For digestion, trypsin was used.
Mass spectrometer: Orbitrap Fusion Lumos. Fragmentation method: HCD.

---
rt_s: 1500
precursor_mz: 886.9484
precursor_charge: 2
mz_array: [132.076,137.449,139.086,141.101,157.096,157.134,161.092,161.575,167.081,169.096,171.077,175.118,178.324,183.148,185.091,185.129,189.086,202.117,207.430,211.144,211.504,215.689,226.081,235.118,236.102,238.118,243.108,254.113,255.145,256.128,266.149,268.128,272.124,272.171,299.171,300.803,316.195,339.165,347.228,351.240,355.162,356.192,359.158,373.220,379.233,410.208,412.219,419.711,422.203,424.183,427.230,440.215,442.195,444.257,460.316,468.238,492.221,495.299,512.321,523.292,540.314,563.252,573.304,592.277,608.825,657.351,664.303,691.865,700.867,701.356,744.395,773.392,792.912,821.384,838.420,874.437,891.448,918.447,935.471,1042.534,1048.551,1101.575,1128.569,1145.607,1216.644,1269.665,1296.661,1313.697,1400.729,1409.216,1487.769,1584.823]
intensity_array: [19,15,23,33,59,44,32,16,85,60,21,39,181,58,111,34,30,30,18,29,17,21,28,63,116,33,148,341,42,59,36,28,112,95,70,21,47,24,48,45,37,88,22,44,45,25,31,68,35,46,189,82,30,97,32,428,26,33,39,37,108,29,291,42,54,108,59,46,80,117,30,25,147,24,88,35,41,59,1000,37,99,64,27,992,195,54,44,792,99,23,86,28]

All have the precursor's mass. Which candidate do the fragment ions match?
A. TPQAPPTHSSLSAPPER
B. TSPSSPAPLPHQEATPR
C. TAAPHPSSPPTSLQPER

Candidate B, TSPSSPAPLPHQEATPR. Matched b and y ions by option: 1 for A, 22 for B and 1 for C.

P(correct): 99%
Peak labels: 141.101 internal PA-CO; 157.096 internal SP-CO; 161.092 a2; 167.081 internal SP-H2O; 169.096 internal PA; 171.077 b2-H2O; 175.118 y1; 183.148 internal PL-CO; 185.091 internal SP; 189.086 b2; 211.144 internal PL; 235.118 internal PH; 238.118 internal SPA-H2O; 254.113 internal SPS-H2O; 255.145 y2-NH3; 256.128 internal SPA; 266.149 internal PAP; 268.128 b3-H2O; 272.124 internal SPS; 272.171 y2; 355.162 b4-H2O; 356.192 y3-NH3; 359.158 internal SPSS; 373.220 y3; 379.233 internal PAPL; 427.230 y4-NH3; 440.215 internal PSSPA; 442.195 b5-H2O; 444.257 y4; 468.238 y8++; 492.221 internal PHQE; 573.304 y5; 608.825 y11++; 657.351 y12++; 664.303 internal PHQEAT; 691.865 y13-H2O++; 700.867 y13++; 701.356 y6; 744.395 y14++; 792.912 y15++; 821.384 y7-NH3; 838.420 b9; 918.447 y8-NH3; 935.471 b10; 1048.551 y9; 1128.569 y10-NH3; 1145.607 y10; 1216.644 y11; 1296.661 y12-NH3; 1313.697 y12; 1400.729 y13; 1487.769 y14; 1584.823 y15